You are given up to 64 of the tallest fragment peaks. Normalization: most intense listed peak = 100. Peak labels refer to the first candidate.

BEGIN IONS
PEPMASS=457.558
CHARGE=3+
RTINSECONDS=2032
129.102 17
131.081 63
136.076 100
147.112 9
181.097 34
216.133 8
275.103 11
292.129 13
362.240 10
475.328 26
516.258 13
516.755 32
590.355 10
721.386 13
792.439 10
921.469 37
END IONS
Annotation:
129.102,y1-H2O+
131.081,a2+
136.076,immonium Y
147.112,y1+
216.133,SK internal
292.129,YQ internal
362.240,y3+
475.328,y4+
516.258,y9-H2O++
516.755,y9-NH3++
590.355,y5+
721.386,y6+
792.439,y7+
921.469,y8+
Candidate: SAYQEAMDISKK [near certain]
Modifications: none | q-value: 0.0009 | From protein: Stratifin (SFN, A0A8C0N3J1) | Location: 149-160

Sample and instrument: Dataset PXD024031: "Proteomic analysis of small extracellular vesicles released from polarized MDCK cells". Sample source (organism): Canis lupus familiaris. Recorded for this sample: strain: MDCK; material: small extracellular vesicles (100,000 g pellet) from conditioned medium; medium: culture medium without fetal bovine serum. Digestion of the proteins employed trypsin. The mass spectrometer used for acquisition was Q Exactive.